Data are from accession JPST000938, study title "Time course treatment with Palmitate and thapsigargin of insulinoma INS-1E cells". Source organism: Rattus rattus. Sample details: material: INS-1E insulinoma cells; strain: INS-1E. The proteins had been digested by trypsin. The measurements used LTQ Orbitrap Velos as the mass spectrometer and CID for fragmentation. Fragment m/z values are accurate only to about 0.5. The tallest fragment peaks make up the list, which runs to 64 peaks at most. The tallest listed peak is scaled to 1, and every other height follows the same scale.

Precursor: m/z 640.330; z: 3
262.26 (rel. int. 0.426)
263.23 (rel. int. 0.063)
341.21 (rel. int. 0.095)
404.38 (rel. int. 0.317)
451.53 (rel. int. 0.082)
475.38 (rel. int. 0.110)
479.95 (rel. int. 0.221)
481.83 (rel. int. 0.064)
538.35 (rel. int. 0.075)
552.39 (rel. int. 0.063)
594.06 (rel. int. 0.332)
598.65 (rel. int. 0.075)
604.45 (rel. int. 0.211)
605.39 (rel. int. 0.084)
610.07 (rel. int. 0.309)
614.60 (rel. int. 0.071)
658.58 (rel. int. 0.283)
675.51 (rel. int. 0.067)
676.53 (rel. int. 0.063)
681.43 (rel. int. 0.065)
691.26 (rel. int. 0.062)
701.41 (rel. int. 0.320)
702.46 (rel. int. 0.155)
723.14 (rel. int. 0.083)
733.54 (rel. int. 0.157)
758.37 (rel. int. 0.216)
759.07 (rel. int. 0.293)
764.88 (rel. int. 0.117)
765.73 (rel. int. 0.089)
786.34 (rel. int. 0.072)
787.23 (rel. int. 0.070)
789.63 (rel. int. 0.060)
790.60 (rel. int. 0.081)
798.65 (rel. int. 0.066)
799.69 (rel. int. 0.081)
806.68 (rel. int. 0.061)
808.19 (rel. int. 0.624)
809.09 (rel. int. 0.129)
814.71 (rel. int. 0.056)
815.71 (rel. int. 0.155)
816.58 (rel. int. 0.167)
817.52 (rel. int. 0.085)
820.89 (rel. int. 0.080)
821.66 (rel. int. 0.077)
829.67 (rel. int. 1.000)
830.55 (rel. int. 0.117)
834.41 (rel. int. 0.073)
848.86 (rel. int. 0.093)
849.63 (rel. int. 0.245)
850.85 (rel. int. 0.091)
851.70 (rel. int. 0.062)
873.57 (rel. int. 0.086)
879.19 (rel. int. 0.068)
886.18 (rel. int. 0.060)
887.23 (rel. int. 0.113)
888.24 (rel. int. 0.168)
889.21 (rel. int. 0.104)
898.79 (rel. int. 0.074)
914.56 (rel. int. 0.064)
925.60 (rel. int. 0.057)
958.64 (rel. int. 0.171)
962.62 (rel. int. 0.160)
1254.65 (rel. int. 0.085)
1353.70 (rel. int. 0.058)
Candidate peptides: {"[iTRAQ8plex]-VAEETIRDYFESR": "99%"}
Mods: an iTRAQ 8-plex tag on the N-terminus
Formula: C77[13C]7H131N22[15N]O28
Monoisotopic mass: 1917.9739 Da
Bond coverage: 10 of 12
Protein match: M-phase phosphoprotein 8 (Mphosph8, G3V8T1)
Position in protein: 720-732
Residues whose order the peaks leave open: I6-R7, S12-R13
Fragment assignments:
b11++: 829.67
y2: 262.26
y9++: 594.06
y5: 701.41
b1: 404.38
b8++: 610.07
y10++: 658.58
y12++: 758.37
b3: 604.45
y6 or b5-H2O: 816.58
b4: 733.54
y5 iso1: 702.46
b10++: 764.88
b2: 475.38
b3 iso1: 605.39
y11++: 723.14
y4: 538.35
b5: 834.41
b7++: 552.39